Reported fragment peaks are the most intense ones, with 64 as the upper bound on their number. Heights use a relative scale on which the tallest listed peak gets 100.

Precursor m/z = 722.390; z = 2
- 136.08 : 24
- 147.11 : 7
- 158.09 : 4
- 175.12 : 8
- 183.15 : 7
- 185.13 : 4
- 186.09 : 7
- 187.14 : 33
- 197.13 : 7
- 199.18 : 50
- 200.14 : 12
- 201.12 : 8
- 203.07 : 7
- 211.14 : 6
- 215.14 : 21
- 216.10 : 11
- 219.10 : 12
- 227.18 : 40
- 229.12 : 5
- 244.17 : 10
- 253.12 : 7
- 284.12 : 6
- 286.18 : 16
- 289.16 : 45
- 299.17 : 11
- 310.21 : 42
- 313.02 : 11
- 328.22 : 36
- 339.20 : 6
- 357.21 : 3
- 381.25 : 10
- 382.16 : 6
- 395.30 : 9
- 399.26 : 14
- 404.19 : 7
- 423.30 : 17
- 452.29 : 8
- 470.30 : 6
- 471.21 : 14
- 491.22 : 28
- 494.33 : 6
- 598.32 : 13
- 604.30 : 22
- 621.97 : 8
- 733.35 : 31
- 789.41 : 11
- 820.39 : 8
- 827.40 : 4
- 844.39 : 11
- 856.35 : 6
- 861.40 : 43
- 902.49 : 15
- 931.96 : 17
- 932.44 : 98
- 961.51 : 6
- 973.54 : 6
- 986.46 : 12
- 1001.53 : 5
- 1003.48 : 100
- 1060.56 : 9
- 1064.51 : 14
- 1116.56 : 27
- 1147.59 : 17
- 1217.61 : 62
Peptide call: LITIAAQELSDNR
Certainty: 90%
Mods: none | Calculated mass: 1442.7729 Da | Residues the ladder does not order: none
Explained peaks:
  175.12 y1+
  289.16 y2+
  404.19 y3+
  491.22 y4+
  604.30 y5+
  733.35 y6+
  861.40 y7+
  932.44 y8+
  1003.48 y9+
  1116.56 y10+
  1217.61 y11+
  227.18 b2+
  328.22 b3+
  158.09 y1-NH3+
  844.39 y7-NH3+
  310.21 b3-H2O+
  423.30 b4-H2O+
  494.33 b5-H2O+
  199.18 a2+
  185.13 int IA
  187.14 int IT-CO
  197.13 int IT-H2O
  201.12 int LS
  203.07 int SD
  215.14 int IT
  286.18 int TIA
  357.21 int TIAA
  399.26 int ITIA
Likely also present: NALSSALAQNTDLK, charge 2, m/z 723.38; its peaks: y1+ 147.11, b2+ 186.09, b3+ 299.17, y7+ 789.41, y8+ 902.49, y10+ 1060.56, y11+ 1147.59

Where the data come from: Organism(s): Homo sapiens. Peptide fragmentation: HCD.